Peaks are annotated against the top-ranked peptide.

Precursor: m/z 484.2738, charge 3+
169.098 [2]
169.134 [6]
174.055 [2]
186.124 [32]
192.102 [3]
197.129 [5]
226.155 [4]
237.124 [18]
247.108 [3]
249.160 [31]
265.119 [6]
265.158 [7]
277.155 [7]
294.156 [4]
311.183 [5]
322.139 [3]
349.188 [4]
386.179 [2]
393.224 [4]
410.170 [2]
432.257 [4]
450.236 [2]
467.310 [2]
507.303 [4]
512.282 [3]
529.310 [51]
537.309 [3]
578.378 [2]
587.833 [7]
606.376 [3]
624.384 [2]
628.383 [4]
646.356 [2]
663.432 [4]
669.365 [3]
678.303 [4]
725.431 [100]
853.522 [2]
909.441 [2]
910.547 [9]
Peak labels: 169.134 int PV-CO, 186.124 int GK, 197.129 int PV, 226.155 int KP, 237.124 int YT-CO, 247.108 int YT-H2O, 249.160 a2, 265.119 int YT, 265.158 y5^2+, 277.155 b2, 311.183 int PGR, 322.139 int TYG, 349.188 int YGK, 432.257 y4, 450.236 int TYGK, 507.303 int PVPGR, 512.282 y5-NH3, 529.310 y5, 537.309 y10^2+, 587.833 y11^2+, 606.376 int PVPGRV, 628.383 y6, 669.365 y12^2+, 725.431 y7, 853.522 y8, 910.547 y9
Interpretation: LYTYGKPVPGRVT (prob. 99%)
Modifications: none; Calculated monoisotopic mass: 1449.7980 Da; Mass error: +1.1 ppm; Matched intensity: 89%; Protein match: Alpha-2-macroglobulin (A2M, Q7SIH1); Location: 253-265; Observed mass: 1449.800 Da; Order not fixed by the main ion series: G10-T13

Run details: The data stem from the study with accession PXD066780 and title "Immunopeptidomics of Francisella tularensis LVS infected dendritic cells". Was there a digestion step? No, the peptides were measured without protease treatment. The measurements were made on Q Exactive.